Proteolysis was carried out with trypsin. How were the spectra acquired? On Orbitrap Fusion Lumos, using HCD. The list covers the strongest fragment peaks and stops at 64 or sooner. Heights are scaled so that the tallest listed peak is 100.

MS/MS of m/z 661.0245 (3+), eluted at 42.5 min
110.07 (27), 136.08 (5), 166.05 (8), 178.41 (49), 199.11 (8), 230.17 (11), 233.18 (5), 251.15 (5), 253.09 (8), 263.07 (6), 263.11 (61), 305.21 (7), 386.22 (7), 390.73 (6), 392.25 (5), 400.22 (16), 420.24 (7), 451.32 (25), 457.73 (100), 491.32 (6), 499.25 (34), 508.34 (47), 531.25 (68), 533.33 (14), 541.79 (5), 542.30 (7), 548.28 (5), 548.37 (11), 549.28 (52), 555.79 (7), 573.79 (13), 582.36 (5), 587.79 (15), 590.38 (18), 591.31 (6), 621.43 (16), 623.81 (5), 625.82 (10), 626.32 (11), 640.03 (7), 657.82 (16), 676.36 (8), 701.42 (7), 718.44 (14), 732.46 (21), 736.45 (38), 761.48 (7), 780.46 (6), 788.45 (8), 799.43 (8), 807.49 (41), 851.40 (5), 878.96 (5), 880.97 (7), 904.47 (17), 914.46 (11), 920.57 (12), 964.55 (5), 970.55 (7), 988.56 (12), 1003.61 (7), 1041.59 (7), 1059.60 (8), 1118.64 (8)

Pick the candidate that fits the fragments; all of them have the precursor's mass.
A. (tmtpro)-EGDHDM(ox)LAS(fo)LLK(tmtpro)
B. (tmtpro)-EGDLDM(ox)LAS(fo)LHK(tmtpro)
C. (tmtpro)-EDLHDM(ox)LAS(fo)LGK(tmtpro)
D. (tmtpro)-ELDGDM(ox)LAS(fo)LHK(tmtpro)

Pick C, (tmtpro)-EDLHDM(ox)LAS(fo)LGK(tmtpro). Matches (b and y ions) = 1 for A, 1 for B, 13 for C and 1 for D.

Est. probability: 90%
What each peak is: 110.07 (Imm-H), 251.15 (internal-LH), 253.09 (internal-HD), 263.07 (internal-DM(ox)), 305.21 (tag ion), 400.22 (b4++), 451.32 (y1), 457.73 (b5++), 491.32 (y2-NH3), 508.34 (y2), 531.25 (b6++), 549.28 (b2), 587.79 (b7++), 621.43 (y3), 718.44 (y4-H2O), 736.45 (y4), 799.43 (b4), 807.49 (y5), 914.46 (b5), 920.57 (y6), 1003.61 (y7-CH4SO), 1118.64 (y8-CH4SO)